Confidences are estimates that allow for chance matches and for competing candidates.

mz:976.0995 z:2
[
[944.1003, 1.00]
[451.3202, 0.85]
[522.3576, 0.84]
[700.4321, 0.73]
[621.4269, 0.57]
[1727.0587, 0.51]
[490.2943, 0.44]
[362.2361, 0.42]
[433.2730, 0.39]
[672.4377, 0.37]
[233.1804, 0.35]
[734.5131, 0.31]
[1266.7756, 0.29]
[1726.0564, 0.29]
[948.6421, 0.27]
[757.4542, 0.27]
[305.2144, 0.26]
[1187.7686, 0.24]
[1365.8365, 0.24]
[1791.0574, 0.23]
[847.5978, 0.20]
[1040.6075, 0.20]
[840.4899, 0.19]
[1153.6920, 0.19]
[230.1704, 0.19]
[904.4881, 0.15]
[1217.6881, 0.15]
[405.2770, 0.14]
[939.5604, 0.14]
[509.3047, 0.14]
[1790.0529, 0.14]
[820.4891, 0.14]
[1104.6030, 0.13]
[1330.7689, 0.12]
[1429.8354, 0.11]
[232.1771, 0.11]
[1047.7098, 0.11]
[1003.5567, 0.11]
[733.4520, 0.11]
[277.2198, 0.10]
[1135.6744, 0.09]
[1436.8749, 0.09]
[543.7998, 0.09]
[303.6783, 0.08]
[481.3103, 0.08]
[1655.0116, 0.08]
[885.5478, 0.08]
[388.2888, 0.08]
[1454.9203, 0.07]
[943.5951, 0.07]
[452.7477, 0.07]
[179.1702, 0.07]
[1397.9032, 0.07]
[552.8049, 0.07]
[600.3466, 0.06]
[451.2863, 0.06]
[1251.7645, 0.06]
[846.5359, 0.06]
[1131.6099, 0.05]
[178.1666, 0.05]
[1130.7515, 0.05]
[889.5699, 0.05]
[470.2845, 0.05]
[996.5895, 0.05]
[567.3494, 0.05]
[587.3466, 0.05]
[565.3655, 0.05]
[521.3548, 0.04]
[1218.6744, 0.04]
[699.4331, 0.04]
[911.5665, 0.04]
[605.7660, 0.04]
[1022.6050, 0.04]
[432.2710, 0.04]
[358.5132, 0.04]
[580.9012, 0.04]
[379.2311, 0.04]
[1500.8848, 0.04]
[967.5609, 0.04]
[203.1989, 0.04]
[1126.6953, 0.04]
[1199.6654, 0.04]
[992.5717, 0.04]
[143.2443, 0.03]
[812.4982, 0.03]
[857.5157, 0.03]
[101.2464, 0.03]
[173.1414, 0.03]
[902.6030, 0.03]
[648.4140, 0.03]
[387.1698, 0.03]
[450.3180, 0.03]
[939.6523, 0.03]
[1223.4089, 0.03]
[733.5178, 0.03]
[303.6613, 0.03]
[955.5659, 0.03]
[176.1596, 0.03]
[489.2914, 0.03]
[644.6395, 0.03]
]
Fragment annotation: p-CH4SO^2+ = 944.10, y1 = 451.32, y2 = 522.36, b5 = 700.43, y3 = 621.43, b3 = 490.29, b1 = 362.24, b2 = 433.27, a5 = 672.44, y4 = 734.51, b11-CH4SO = 1266.78, y6 = 948.64, b6 = 757.45, tag ion = 305.21, y9-CH4SO = 1187.77, b12-CH4SO = 1365.84, y5 = 847.60, b9-CH4SO = 1040.61, b7-CH4SO = 840.49, b10-CH4SO = 1153.69, b7 = 904.49, b10 = 1217.69, a2 = 405.28, b8-CH4SO = 939.56, b9 = 1104.60, b11 = 1330.77, b12 = 1429.84, y7 = 1047.71, b8 = 1003.56, b13-CH4SO = 1436.87, y12-CH4SO = 1454.92, y11-CH4SO = 1397.90, y9 = 1251.76, y8-CH4SO = 1130.75, b4 = 587.35, b13 = 1500.88
Interpretation: (tmtpro)-GAGPIGM(ox)VTLLVAK(tmtpro) 99%
PTMs: a TMTpro tag on the N-terminus, oxidation on M7 and a TMTpro tag on K14; Chemical formula: C76[13C]14H157N17[15N]4O23S; Mass error: +0.6 ppm; Explained intensity: 67%; Bonds covered: 13 of 13; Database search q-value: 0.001; Protein: Sorbitol dehydrogenase (SORD, Q00796); Protein positions: 180-193; Taxon: Homo sapiens; Termini: one end was not made by the enzyme; Stretches of unproven order: none

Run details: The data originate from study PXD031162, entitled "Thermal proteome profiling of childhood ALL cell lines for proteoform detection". The biological material was derived from Homo sapiens. Sample details: material: cells; health: childhood B cell precursor acute lymphoblastic leukemia; extract: soluble protein after heat treatment; fraction: 56. Cleaved with trypsin. Note that the data were acquired on Q Exactive HF with HCD fragmentation.